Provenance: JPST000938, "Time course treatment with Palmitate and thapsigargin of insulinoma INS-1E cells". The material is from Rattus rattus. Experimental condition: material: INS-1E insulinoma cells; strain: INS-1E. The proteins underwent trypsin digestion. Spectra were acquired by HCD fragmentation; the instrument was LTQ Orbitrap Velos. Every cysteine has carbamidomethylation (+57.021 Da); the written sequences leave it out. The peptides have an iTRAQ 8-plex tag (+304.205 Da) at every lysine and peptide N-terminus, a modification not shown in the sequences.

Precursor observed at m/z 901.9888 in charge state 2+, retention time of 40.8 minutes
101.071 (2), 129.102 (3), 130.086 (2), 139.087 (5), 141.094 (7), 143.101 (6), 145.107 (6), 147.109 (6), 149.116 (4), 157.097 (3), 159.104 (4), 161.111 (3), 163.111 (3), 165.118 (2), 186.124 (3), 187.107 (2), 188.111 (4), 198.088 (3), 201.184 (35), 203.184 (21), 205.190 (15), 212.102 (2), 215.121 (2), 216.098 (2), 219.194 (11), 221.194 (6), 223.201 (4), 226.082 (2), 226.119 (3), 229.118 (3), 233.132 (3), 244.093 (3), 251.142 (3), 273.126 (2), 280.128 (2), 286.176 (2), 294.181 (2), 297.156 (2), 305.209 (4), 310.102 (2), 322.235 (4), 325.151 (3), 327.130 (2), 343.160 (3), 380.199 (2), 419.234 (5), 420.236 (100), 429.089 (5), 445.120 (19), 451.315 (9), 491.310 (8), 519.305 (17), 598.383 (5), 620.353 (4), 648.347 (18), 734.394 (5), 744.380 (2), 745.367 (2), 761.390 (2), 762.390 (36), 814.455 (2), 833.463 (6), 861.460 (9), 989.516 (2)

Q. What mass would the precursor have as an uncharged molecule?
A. M = (m/z − 1.00728) × 2 = 1801.963 Da.

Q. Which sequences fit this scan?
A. DVENVQSEFK, near certain

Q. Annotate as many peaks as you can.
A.
| m/z | ion |
|---|---|
| 451.315 | y1 |
| 598.383 | y2 |
| 814.455 | y4 |
| 420.236 | b1 |
| 519.305 | b2 |
| 648.347 | b3 |
| 762.390 | b4 |
| 861.460 | b5 |
| 989.516 | b6 |
| 744.380 | b4-18 |
| 745.367 | b4-17 |
| 491.310 | a2 |
| 620.353 | a3 |
| 734.394 | a4 |
| 833.463 | a5 |
| 198.088 | int. QS-18 |
| 216.098 | int. QS |
| 226.082 | int. EN-18 |
| 229.118 | int. VE |
| 244.093 | int. EN |
| 325.151 | int. VEN-18 |
| 343.160 | int. VEN |
| 101.071 | Q immonium |
| 305.209 | whole tag |

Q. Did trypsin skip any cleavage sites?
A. Missed cleavages: none.